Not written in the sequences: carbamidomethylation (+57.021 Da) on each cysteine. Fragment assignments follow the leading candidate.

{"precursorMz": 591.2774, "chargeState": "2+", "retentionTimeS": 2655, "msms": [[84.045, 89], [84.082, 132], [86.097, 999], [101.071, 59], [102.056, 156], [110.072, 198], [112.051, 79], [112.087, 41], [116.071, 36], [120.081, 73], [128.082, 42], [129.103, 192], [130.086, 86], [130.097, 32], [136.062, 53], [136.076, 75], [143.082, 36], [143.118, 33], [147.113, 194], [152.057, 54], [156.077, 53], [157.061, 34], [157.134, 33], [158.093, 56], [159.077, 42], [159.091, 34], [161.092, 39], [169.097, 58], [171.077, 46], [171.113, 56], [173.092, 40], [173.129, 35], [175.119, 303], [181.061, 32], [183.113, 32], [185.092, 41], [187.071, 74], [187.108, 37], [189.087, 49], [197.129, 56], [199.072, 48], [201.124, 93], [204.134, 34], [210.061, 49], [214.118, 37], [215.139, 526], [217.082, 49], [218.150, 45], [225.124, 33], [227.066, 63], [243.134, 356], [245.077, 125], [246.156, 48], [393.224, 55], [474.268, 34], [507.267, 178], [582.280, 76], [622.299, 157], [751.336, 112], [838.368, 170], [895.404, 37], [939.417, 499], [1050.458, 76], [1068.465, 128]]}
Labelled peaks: 175.119 [y1 +R], 246.156 [y2 +A], 393.224 [y3 +F], 507.267 [y4 +N], 622.299 [y5 +D], 751.336 [y6 +E], 838.368 [y7 +S], 939.417 [y8 +T], 1068.465 [y9 +E], 243.134 [b2 +IE], 158.093 [y1-NH3], 1050.458 [y9-H2O], 225.124 [b2-H2O], 215.139 [a2], 161.092 [internal TS-CO], 171.077 [internal TS-H2O], 189.087 [internal TS], 199.072 [internal SE-H2O], 217.082 [internal SE], 227.066 [internal ED-H2O], 245.077 [internal ED], 84.045 [imm E-H2O], 86.097 [imm L/I], 102.056 [imm E], 112.087 [imm R-NH3], 120.081 [imm F]
Possible identities:
- IETSEDNFAR (confidence 0.99)
Mods: none; Formula: C49H76N14O20; Bond coverage: 9 of 9; Protein: Spindle-defective protein 5 (spd-5, P91349); Residues: 139-148; Observed mass: 1180.540 Da; Order not shown by the fragments: none

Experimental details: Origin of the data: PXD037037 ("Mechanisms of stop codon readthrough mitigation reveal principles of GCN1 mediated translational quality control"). The study's record names Caenorhabditis elegans and Homo sapiens. Proteolysis: trypsin. Acquired on Q Exactive HF with HCD.